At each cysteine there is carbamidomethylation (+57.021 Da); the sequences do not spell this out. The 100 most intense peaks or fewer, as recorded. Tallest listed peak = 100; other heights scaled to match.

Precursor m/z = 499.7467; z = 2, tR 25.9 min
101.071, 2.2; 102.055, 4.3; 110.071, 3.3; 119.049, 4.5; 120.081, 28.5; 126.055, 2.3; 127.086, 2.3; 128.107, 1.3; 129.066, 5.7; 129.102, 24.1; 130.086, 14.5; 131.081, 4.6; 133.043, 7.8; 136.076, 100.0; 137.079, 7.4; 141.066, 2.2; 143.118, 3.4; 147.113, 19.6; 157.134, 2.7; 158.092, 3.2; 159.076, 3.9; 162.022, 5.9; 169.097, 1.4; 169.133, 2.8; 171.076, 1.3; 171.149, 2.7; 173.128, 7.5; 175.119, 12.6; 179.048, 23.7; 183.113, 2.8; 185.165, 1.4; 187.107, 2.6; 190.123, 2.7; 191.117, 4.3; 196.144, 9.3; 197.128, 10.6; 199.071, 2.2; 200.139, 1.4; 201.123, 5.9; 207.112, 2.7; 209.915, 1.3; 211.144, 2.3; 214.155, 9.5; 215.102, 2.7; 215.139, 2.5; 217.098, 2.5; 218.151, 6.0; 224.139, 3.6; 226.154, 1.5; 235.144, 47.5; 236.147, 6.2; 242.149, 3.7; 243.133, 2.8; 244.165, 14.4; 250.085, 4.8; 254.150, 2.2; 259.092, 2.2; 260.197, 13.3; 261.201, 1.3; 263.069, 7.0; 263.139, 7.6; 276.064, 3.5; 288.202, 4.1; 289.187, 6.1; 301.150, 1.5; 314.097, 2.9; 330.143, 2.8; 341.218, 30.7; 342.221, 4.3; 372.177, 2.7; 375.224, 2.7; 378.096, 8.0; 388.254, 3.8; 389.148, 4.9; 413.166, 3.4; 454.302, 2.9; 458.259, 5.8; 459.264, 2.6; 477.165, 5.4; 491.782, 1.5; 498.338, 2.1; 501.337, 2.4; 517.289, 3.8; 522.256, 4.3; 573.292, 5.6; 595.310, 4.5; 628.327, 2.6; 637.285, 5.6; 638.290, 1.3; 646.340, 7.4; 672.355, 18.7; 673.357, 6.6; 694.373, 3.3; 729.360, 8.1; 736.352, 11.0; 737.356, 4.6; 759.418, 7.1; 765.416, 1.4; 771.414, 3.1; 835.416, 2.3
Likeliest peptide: YVVDM(ox)DLK, secure, 99%
PTMs: oxidation on M5
Molecular formula: C44H71N9O15S
Precursor mass error: -0.2 ppm
Intensity explained: 46%
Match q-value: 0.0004
Species: Phaeodactylum tricornutum
Measured neutral mass: 997.479 Da
Stretches of unproven order: none
Peaks accounted for:
129.102 → y1-H2O
130.086 → y1-NH3
136.076 → immonium Y
137.079 → immonium Y M+1
147.113 → y1
235.144 → a2
236.147 → a2 M+1
260.197 → y2
261.201 → y2 M+1
263.139 → b2
375.224 → y3
378.096 → internal DM(ox)D
458.259 → y4-CH4SO
459.264 → y4-CH4SO M+1
477.165 → internal VDM(ox)D
522.256 → y4
637.285 → y5
638.290 → y5 M+1
672.355 → y6-CH4SO
673.357 → y6-CH4SO M+1
736.352 → y6
737.356 → y6 M+1
835.416 → y7

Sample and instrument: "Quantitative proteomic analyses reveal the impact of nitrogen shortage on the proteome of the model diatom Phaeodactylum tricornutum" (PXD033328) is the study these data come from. The sample material stems from Phaeodactylum tricornutum. Sample details: strain: Pt1 CCMP2561; material: cells; time: 7 days. The protease here was trypsin. Fragmentation was carried out by HCD, with Q Exactive HF as the instrument.